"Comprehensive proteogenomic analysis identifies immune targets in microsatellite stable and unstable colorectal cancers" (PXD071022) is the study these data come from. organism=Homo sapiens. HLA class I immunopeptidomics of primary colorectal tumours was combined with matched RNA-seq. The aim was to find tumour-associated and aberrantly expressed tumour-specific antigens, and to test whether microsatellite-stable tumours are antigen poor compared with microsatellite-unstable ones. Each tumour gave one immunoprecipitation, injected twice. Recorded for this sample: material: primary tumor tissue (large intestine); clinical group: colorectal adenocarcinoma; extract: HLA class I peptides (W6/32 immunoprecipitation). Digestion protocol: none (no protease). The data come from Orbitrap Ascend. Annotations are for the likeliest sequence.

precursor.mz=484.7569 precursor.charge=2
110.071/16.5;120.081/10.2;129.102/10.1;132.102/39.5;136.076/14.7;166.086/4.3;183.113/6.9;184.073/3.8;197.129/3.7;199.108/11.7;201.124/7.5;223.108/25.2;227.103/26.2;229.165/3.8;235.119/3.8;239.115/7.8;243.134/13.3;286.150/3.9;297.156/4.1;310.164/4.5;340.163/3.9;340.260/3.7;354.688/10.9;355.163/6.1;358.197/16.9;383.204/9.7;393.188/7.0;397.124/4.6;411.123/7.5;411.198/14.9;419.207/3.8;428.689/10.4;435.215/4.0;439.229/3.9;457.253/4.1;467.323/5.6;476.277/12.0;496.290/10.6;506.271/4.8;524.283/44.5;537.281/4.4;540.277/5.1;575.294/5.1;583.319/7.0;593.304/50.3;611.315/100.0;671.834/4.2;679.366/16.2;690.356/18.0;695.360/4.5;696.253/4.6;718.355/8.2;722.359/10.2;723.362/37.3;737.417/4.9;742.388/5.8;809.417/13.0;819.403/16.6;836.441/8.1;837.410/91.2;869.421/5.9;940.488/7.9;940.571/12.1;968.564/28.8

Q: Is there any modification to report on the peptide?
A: No, there is none to report.

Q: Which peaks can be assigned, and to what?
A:
- 132.10: y1
- 358.20: y3
- 411.20: b4
- 524.28: b5
- 611.32: b6
- 354.69: b7(2+)
- 837.41: b8
- 419.21: b8(2+)
- 243.13: y2-H2O
- 393.19: b4-H2O
- 506.27: b5-H2O
- 593.30: b6-H2O
- 297.16: b6-H2O(2+)
- 690.36: b7-H2O
- 819.40: b8-H2O
- 383.20: a4
- 496.29: a5
- 583.32: a6
- 809.42: a8
- 183.11: int. LS-H2O
- 199.11: int. PE-CO
- 201.12: int. LS
- 227.10: int. PE
- 239.12: int. TH
- 340.16: int. TTH
- 439.23: int. THLS
- 110.07: imm H

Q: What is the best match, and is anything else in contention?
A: ATTHLSPEL
Posterior probability: 0.99

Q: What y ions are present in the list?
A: y1 and y3.

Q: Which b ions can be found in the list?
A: b4, b5, b6, b7 and b8.